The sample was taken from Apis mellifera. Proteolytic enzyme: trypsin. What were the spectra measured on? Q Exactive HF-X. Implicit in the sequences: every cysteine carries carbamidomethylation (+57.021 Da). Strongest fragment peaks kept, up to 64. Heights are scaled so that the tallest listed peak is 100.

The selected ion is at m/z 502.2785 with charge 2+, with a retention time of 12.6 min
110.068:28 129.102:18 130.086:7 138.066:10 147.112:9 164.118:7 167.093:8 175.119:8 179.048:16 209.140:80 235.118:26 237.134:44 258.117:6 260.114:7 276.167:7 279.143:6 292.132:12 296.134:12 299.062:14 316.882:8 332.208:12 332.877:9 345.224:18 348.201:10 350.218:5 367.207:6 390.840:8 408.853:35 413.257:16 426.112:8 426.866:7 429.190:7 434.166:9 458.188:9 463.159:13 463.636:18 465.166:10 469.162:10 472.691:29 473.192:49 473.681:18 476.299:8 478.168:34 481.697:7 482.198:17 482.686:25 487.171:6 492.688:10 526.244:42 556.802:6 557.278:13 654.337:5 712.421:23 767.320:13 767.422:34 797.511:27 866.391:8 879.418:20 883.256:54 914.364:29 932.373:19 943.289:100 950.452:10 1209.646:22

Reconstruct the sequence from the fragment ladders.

Precursor neutral mass is 1002.542 Da (m/z 502.2785, charge state 2+).

The y-ion series, read from the C-terminus, with a start of 19.018 (water plus a proton):
y1 179.048: +160.030 = C(+57.02)
y2 292.132: +113.084 = L/I
y3 429.190: +137.058 = H
y4 526.244: +97.054 = P
y5 654.337: +128.093 = K
y6 767.422: +113.085 = L/I
Spacing between the final y ion and MH+: 236.13 = a gap that could be H + V

The b ladder begins at 1.007 (a proton) and is read from the N-terminus:
b2 237.134: +236.127 = a gap that could be H + V
b3 350.218: +113.084 = L/I
b? 712.421: +362.203 = a gap, left open
Gap from the last b ion to MH+ - H2O: 273.12 = a gap that could be C(+57.02) + L/I, or S + W

Partial sequence: [236.127 Da]LKPHLC. I and L are not distinguished.

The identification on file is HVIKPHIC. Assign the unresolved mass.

Gap 236.127 -> HV (236.127)
Its calculated mass is 1002.543 Da, and the precursor gives 1002.542.

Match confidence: 0.99
Ions assigned:
m/z 179.048: y1
m/z 292.132: y2
m/z 429.190: y3
m/z 526.244: y4
m/z 654.337: y5
m/z 767.422: y6
m/z 237.134: b2
m/z 350.218: b3
m/z 712.421: b6
m/z 413.257: b7^2+
m/z 332.208: b3-H2O
m/z 348.201: b6-NH3^2+
m/z 209.140: a2
m/z 476.299: internal-IKPH